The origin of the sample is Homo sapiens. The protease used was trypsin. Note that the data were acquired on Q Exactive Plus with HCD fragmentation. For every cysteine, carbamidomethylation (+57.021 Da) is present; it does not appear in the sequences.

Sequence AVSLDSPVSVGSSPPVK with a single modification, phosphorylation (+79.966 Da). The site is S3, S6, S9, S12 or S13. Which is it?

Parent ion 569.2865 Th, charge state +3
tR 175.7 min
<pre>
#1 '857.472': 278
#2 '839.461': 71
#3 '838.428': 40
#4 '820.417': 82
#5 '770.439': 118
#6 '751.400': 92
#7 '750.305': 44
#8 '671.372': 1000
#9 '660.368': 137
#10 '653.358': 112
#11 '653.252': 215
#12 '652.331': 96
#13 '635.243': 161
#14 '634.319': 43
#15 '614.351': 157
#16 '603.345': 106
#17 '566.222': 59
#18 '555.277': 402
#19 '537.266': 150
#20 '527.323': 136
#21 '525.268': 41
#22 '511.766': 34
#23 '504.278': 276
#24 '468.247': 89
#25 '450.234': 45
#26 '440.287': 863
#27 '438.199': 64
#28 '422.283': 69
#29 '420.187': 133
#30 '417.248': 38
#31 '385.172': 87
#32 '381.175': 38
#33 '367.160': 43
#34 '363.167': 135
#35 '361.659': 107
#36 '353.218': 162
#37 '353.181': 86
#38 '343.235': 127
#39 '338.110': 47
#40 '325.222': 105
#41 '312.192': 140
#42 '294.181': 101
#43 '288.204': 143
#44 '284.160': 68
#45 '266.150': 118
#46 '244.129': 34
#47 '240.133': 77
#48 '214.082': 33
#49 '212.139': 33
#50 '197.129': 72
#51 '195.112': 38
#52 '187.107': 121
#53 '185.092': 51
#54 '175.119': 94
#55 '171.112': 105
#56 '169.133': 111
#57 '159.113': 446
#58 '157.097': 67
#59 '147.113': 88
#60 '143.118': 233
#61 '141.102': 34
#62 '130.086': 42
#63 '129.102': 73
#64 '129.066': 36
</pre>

Site = S3; peptide = AVS(ph)LDSPVSVGSSPPVK. The signal assigned to b3 at 338.110 and b5 at 566.222 is compatible with S3 and not with S6. b5 at 566.222, b6 at 653.252 and y9 at 857.472: consistent with S3, not with S9. The site that agrees with b6 at 653.252, y7 at 671.372 and y9 at 857.472 is S3 and not S12.

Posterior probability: 0.98
Fragment annotation: 129.10 y1-H2O, 130.09 y1-NH3, 143.12 a2, 147.11 y1, 157.10 internal VG, 159.11 internal VS-CO, 169.13 internal PV-CO, 171.11 b2, 185.09 internal SP, 187.11 internal VS, 195.11 internal PP, 197.13 internal PV, 240.13 b3-H3PO4, 244.13 internal SVG, 266.15 internal SPV-H2O, 284.16 internal SPV, 294.18 internal PPV, 325.22 y3-H2O, 338.11 b3, 343.24 y3, 353.22 b4-H3PO4, 440.29 y4, 468.25 b5-H3PO4, 527.32 y5, 555.28 b6-H3PO4, 566.22 b5, 614.35 y6, 635.24 b6-H2O, 652.33 b7-H3PO4, 653.25 b6, 653.36 y7-H2O, 671.37 y7, 750.31 b7, 751.40 b8-H3PO4, 770.44 y8, 838.43 b9-H3PO4, 839.46 y9-H2O, 857.47 y9